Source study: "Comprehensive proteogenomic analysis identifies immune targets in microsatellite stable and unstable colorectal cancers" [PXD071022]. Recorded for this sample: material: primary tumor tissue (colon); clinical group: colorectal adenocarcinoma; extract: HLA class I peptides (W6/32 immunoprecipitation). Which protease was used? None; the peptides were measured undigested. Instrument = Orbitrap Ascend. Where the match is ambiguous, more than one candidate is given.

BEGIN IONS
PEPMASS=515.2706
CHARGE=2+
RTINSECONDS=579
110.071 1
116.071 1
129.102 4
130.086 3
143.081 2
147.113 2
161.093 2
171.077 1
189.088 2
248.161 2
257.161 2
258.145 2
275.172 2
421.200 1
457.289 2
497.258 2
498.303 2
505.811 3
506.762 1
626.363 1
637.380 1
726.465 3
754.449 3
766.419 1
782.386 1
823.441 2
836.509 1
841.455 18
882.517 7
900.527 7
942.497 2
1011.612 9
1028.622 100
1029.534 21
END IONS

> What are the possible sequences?
STSQQHLTK
Estimated probability: 99%

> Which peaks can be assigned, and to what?
147.113 (y1); 248.161 (y2); 498.303 (y4); 626.363 (y5); 841.455 (y7); 942.497 (y8); 189.088 (b2); 782.386 (b7); 129.102 (y1-H2O); 130.086 (y1-NH3); 823.441 (y7-H2O); 171.077 (b2-H2O); 161.093 (a2); 506.762 (prec-NH3(2+)); 1029.534 (prec); 110.071 (imm H)